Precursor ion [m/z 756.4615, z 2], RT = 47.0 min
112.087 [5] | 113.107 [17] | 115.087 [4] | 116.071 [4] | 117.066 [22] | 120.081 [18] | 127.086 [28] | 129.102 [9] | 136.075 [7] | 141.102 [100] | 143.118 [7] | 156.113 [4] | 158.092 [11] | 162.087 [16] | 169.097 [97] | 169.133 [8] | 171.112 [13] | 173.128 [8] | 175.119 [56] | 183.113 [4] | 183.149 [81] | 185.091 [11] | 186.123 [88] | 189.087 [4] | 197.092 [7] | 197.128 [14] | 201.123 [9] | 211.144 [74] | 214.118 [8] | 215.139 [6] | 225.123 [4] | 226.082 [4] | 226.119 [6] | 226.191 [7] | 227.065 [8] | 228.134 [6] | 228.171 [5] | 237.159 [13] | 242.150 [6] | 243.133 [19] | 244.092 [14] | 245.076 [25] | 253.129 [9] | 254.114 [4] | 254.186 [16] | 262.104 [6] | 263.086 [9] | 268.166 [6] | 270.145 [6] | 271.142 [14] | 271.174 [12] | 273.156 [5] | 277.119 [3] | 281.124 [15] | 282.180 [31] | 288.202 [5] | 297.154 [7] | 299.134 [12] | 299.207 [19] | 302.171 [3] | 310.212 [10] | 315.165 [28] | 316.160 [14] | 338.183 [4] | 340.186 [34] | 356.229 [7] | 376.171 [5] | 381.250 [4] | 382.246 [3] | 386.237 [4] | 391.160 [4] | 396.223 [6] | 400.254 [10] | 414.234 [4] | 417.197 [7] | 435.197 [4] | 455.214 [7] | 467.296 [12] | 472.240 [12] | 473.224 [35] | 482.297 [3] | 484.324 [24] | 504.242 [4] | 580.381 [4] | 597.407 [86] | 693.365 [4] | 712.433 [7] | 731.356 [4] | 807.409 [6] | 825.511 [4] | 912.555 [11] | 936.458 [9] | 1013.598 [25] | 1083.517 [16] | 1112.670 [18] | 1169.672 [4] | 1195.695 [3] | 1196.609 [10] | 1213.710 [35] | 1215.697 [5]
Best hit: (+57.02)-IKTVTSLDLPVLR - 50%; alternatively IK(+57.02)TVTSLDLPVLR - 40%
The doubt is over which residue is modified.
Neutral mass: 1510.908 Da
Annotated peaks (top candidate): immonium R-NH3 at 112.087; a1 at 143.118; y1-NH3 at 158.092; b1 at 171.112; y1 at 175.119; y2-NH3 at 271.174; b2-NH3 at 282.180; y2 at 288.202; b2 at 299.207; internal TVT at 302.171; internal LPV at 310.212; b3-H2O at 382.246; b3 at 400.254; internal TSLD at 417.197; y4-NH3 at 467.296; b4-NH3 at 482.297; y4 at 484.324; y5-NH3 at 580.381; y5 at 597.407; y6 at 712.433; y7 at 825.511; y8 at 912.555; y9 at 1013.598; y10 at 1112.670; y11-H2O at 1195.695; y11 at 1213.710

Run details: The digesting enzyme was trypsin. Fragment ions were generated by HCD.